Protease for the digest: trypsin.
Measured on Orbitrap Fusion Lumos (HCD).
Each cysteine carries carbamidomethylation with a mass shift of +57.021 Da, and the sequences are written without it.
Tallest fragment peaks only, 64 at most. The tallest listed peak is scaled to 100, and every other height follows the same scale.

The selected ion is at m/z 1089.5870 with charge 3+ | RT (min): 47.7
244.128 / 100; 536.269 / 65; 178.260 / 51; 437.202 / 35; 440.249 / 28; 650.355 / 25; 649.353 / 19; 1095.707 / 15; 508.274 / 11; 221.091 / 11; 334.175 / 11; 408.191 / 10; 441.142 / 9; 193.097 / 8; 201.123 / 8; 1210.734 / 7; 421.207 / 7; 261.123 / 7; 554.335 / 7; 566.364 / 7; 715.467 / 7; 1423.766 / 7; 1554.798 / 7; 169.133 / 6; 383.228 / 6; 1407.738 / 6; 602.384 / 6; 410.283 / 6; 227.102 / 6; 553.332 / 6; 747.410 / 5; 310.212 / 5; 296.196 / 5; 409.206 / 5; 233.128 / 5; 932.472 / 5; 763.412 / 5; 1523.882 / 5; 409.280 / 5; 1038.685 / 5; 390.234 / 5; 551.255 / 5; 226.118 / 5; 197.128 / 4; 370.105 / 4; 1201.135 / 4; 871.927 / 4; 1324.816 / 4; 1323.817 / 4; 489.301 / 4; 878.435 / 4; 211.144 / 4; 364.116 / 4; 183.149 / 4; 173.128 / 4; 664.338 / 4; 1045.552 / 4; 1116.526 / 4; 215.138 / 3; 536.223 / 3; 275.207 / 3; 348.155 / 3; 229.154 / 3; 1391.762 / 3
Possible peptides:
- GYLSPYFINKPDTM(+15.99)VAELDGPLILLVDKK picked at isotope +1 (prob. 0.85)
Formula: C152H241N33O44S
Calculated mass: 3264.7356 Da
Bond coverage: 13 of 28
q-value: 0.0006
Neutral mass: 3265.739 Da (M+1 peak)
Residues whose order the peaks leave open: G1-Y2, P5-V15, A16-E17, P21-I23
Peak annotations:
y10	1095.71
b2	221.09
b3	334.18
a2	193.10
y11	1210.73
b4	421.21
y6	715.47
y5	602.38
y9	1038.69
y3	390.23
b15++	871.93
y12 13C	1324.82
y12	1323.82
y4	489.30
y2	275.21